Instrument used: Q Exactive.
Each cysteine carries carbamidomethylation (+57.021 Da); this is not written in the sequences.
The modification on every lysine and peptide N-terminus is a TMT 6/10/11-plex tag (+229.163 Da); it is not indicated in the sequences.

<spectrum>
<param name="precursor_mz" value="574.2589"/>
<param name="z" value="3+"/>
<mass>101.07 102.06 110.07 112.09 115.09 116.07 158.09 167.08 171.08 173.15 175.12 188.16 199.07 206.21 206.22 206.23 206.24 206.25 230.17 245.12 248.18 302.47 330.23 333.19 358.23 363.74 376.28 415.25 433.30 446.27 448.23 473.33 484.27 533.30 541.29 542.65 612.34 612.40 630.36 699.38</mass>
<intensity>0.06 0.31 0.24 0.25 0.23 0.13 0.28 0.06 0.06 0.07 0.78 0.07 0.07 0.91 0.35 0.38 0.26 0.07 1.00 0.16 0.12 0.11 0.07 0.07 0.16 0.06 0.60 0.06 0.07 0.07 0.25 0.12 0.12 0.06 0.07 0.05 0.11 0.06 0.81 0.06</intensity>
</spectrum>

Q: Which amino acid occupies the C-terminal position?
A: R = arginine.

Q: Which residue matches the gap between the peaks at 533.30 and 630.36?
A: A gap of 97.06 fits proline (P), residue mass 97.05.

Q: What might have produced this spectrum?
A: QGS(ph)GRES(ph)PSLASR
Reliability: very high

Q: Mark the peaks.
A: 175.12 = y1 | 333.19 = y3 | 446.27 = y4 | 533.30 = y5 | 630.36 = y6 | 358.23 = b1 | 415.25 = b2 | 158.09 = y1-NH3 | 245.12 = y2-NH3 | 612.34 = y6-H2O | 699.38 = y7-H3PO4 | 484.27 = b3-H3PO4 | 541.29 = b4-H3PO4 | 330.23 = a1 | 101.07 = imm Q | 102.06 = imm E | 112.09 = imm R-NH3 | 230.17 = whole tag

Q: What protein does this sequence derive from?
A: Ataxin-2-like protein (ATXN2L, Q8WWM7), residues 333 to 345.

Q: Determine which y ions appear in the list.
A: y1, y3, y4, y5 and y6.

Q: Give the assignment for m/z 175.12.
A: mz=175.12; ion=y1; description=the last residue (R), charge 1+

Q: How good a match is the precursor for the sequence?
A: m/z calculated: 574.2588. Resulting error: +0.2 ppm.